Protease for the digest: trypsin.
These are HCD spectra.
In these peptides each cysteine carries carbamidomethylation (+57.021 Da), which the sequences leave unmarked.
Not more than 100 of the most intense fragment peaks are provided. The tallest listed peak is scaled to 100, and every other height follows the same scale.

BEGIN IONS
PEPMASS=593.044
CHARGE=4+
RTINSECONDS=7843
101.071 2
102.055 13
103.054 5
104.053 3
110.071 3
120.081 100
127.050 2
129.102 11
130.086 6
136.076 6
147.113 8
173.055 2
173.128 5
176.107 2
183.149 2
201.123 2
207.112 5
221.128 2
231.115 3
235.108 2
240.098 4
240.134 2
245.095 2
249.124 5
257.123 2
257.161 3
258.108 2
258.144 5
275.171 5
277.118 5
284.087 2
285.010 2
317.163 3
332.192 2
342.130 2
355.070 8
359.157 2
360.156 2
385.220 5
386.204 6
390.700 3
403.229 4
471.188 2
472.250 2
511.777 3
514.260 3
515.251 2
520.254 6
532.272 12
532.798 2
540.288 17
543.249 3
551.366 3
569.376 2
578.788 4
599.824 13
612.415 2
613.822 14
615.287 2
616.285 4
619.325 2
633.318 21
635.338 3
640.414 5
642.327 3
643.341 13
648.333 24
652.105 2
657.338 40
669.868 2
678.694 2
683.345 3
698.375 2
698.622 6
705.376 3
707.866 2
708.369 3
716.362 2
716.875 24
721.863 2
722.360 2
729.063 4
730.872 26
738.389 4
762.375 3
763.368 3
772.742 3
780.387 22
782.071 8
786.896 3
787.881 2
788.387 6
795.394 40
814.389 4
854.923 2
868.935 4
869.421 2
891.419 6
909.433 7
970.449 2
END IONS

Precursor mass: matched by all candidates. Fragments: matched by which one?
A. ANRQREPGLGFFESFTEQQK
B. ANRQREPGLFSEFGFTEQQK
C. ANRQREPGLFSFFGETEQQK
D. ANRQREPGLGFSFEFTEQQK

Candidate D. The b and y ions that match come to 13 for A, 11 for B, 9 for C and 16 for D.

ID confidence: almost certain, 99%
Peak labels:
m/z 147.113: y1 +K
m/z 275.171: y2 +Q
m/z 403.229: y3 +Q
m/z 532.272: y4 +E
m/z 633.318: y5 +T
m/z 317.163: y5^2
m/z 780.387: y6 +F
m/z 390.700: y6^2
m/z 909.433: y7 +E
m/z 511.777: b9^2
m/z 540.288: b10^2 +G
m/z 613.822: b11^2 +F
m/z 657.338: b12^2 +S
m/z 730.872: b13^2 +F
m/z 795.394: b14^2 +E
m/z 868.935: b15^2 +F
m/z 129.102: y1-18
m/z 130.086: y1-17
m/z 257.161: y2-18
m/z 258.144: y2-17
m/z 385.220: y3-18
m/z 386.204: y3-17
m/z 514.260: y4-18
m/z 762.375: y6-18
m/z 763.368: y6-17
m/z 891.419: y7-18
m/z 648.333: b12-18^2
m/z 721.863: b13-18^2
m/z 722.360: b13-17^2
m/z 207.112: internal FS-28
m/z 221.128: internal FT-28
m/z 235.108: internal FS
m/z 240.098: internal EQ-18
m/z 249.124: internal FT
m/z 257.123: internal QQ
m/z 258.108: internal EQ
m/z 277.118: internal FE
m/z 359.157: internal TEQ
m/z 101.071: Q immonium
m/z 102.055: E immonium
m/z 120.081: F immonium